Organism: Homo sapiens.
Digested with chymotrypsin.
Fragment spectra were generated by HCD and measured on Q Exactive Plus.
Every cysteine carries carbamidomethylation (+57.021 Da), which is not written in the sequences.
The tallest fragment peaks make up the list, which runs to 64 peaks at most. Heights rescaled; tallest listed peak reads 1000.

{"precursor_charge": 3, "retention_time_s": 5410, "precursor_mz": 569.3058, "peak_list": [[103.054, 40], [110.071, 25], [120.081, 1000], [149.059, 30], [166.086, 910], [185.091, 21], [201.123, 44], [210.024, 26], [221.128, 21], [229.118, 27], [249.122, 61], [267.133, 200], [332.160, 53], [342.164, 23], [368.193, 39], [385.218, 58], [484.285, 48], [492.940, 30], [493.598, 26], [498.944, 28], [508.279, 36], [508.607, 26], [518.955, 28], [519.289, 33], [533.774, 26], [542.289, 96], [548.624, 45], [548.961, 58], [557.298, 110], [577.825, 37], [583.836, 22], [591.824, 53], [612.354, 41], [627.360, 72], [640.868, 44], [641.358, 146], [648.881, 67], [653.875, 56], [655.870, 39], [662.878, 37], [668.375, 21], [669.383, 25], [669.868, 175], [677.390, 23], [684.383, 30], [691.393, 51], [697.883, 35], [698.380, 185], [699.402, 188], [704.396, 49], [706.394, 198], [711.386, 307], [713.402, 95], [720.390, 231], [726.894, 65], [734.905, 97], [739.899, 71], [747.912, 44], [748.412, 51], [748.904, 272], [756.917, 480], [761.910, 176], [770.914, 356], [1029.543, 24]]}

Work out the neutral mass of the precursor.
Subtract 1.00728 from the m/z and multiply the result by 3: 1704.896 Da.

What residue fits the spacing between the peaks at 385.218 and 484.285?
The distance between the peaks is 99.067, which fits the residue mass of valine (V), 99.068.

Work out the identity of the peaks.
166.086: y1 +F; 267.133: y2 +T; 229.118: b2 +DL; 385.218: b3 +R; 484.285: b4 +V; 668.375: b6 +PS; 542.289: b9²⁺ +CVR; 591.824: b10²⁺ +V; 641.358: b11²⁺ +V; 669.868: b12²⁺ +G; 720.390: b13²⁺ +T; 770.914: b14²⁺ +T; 249.122: y2-H2O; 368.193: b3-NH3; 533.774: b9-NH3²⁺; 711.386: b13-H2O²⁺; 761.910: b14-H2O²⁺; 201.123: a2; 185.091: internal-PS; 120.081: immonium F

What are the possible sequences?
DLRVPSCVRVVGTTF
Estimated probability: 99%

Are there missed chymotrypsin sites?
1 missed: after L2.